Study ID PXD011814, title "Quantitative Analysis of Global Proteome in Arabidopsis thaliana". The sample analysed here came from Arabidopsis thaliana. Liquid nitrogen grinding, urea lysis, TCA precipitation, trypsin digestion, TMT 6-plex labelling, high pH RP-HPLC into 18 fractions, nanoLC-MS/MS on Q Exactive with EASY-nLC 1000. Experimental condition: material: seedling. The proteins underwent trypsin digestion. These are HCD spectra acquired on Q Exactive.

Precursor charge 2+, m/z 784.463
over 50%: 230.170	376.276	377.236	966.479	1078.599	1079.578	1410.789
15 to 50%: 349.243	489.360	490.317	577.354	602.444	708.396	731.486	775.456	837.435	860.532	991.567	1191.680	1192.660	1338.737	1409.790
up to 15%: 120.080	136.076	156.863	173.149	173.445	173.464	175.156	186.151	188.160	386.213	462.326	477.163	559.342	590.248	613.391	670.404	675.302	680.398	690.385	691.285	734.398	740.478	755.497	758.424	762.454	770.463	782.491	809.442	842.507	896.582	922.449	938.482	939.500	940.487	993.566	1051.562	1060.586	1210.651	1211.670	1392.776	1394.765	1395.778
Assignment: (tmt)-FISMEEIIK(tmt)
Confidence: 0.99
Other possibilities: none found
Mods: a TMT 6/10/11-plex tag on the N-terminus and a TMT 6/10/11-plex tag on K9
Chemical formula: C67[13C]8H124N12[15N]2O19S
Monoisotopic mass: 1566.9097 Da
Explained intensity: 70%
Cleavages seen: 8 of 8
Precursor neutral mass: 1566.911 Da
Order taken from the database: none
Explained peaks:
| m/z | ion |
|---|---|
| 120.080 | Imm-F |
| 230.170 | cleaved tag |
| 349.243 | a1 |
| 376.276 | y1 |
| 377.236 | b1 |
| 462.326 | a2 |
| 477.163 | int. SMEE |
| 489.360 | y2 |
| 490.317 | b2 |
| 559.342 | b3-H2O |
| 577.354 | b3 |
| 602.444 | y3 |
| 680.398 | a4 |
| 690.385 | b4-H2O |
| 708.396 | b4 |
| 731.486 | y4 |
| 775.456 | prec-H2O 2+ |
| 809.442 | a5 |
| 837.435 | b5 |
| 860.532 | y5 |
| 938.482 | a6 |
| 966.479 | b6 |
| 991.567 | y6 |
| 1060.586 | y7-H2O |
| 1078.599 | y7 |
| 1191.680 | y8 |
| 1192.660 | b8 |